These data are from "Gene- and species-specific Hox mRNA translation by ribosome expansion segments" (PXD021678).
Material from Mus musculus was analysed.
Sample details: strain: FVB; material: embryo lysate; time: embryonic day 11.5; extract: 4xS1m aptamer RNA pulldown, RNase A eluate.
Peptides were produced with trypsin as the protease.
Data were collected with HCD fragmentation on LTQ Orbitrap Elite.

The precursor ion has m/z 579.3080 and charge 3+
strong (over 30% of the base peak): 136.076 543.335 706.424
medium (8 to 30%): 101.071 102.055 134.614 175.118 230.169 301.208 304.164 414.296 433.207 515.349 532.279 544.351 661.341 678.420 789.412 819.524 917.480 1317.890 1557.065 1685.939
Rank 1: (+229.16)-ALEYLQQEVEER, probability 99%
Calculated mass: 1734.8991 Da
Error: +1.8 ppm
Bonds covered: 9 of 11
Observed mass: 1734.902 Da
Residues the ladder does not order: L5-Q7
Assignments: 543.335 [b3]; 706.424 [b4]; 136.076 [imm(Y)]; 414.296 [b2]; 661.341 [y5]; 175.118 [y1]; 102.055 [imm(E)]; 101.071 [imm(Q)]; 515.349 [a3]; 301.208 [b1]; 304.164 [y2]; 532.279 [y4]; 433.207 [y3]; 230.169 [cleaved tag]